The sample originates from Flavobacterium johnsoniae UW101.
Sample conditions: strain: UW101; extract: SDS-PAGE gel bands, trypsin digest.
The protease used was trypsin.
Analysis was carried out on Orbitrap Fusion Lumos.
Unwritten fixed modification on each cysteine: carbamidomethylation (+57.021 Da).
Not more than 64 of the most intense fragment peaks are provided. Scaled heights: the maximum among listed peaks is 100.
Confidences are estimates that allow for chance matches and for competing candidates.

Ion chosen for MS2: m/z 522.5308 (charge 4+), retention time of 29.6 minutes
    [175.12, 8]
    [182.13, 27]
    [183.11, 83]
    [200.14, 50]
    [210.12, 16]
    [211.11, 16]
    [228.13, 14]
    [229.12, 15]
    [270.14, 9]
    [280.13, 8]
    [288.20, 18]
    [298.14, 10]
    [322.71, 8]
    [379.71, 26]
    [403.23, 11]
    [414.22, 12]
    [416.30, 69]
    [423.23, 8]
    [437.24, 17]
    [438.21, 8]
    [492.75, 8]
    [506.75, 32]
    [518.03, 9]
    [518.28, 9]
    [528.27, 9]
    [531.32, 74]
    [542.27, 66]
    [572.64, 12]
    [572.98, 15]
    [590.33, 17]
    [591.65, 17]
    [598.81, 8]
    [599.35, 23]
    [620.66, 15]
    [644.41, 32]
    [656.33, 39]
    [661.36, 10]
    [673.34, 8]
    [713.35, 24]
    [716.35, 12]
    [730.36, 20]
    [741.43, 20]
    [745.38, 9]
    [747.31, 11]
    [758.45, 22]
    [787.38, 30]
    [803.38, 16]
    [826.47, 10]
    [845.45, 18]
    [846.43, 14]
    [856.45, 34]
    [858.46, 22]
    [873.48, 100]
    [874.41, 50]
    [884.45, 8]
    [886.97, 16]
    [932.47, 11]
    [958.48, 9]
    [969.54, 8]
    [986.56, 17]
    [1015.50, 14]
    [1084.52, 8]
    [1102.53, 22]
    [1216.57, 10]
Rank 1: QVSGGGGRPSFAIDNLDIRK, 90%
Modifications: none; Chemical formula: C89H147N29O29; Theoretical neutral mass: 2086.0919 Da; Precursor mass error: +1.0 ppm; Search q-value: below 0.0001; Observed mass: 2086.094 Da; Order taken from the database: Q1-V2, G5-A12, I18-K20
What each peak is:
    [175.12, 8] unknown
    [182.13, 27] unknown
    [183.11, 83] unknown
    [200.14, 50] a2+
    [210.12, 16] b2-H2O+
    [211.11, 16] b2-NH3+
    [228.13, 14] b2+
    [229.12, 15] int(ID)
    [270.14, 9] unknown
    [280.13, 8] unknown
    [288.20, 18] unknown
    [298.14, 10] b3-NH3+
    [322.71, 8] y5++
    [379.71, 26] unknown
    [403.23, 11] unknown
    [414.22, 12] unknown
    [416.30, 69] y3+
    [423.23, 8] unknown
    [437.24, 17] y7++
    [438.21, 8] unknown
    [492.75, 8] unknown
    [506.75, 32] b11-H2O++
    [518.03, 9] p-H2O++++
    [518.28, 9] p-NH3++++
    [528.27, 9] unknown
    [531.32, 74] y4+
    [542.27, 66] b12-H2O++
    [572.64, 12] y16+++
    [572.98, 15] y16+++ isotope
    [590.33, 17] unknown
    [591.65, 17] y17+++
    [598.81, 8] b13-H2O++
    [599.35, 23] unknown
    [620.66, 15] y18+++
    [644.41, 32] y5+
    [656.33, 39] b14-H2O++
    [661.36, 10] unknown
    [673.34, 8] unknown
    [713.35, 24] b15-H2O++
    [716.35, 12] unknown
    [730.36, 20] unknown
    [741.43, 20] y6-NH3+
    [745.38, 9] unknown
    [747.31, 11] unknown
    [758.45, 22] y6+
    [787.38, 30] unknown
    [803.38, 16] unknown
    [826.47, 10] unknown
    [845.45, 18] unknown
    [846.43, 14] unknown
    [856.45, 34] y7-NH3+
    [858.46, 22] y16++
    [873.48, 100] y7+
    [874.41, 50] unknown
    [884.45, 8] unknown
    [886.97, 16] y17++
    [932.47, 11] unknown
    [958.48, 9] unknown
    [969.54, 8] y8-NH3+
    [986.56, 17] y8+
    [1015.50, 14] unknown
    [1084.52, 8] b12-NH3+
    [1102.53, 22] unknown
    [1216.57, 10] unknown
Probable second peptide in the scan: LSSPATLNSR, charge 2, m/z 523.29; its peaks: y1+ (175.12) | y5+ (590.33) | y6+ (661.36) | y8+ (845.45) | y9+ (932.47)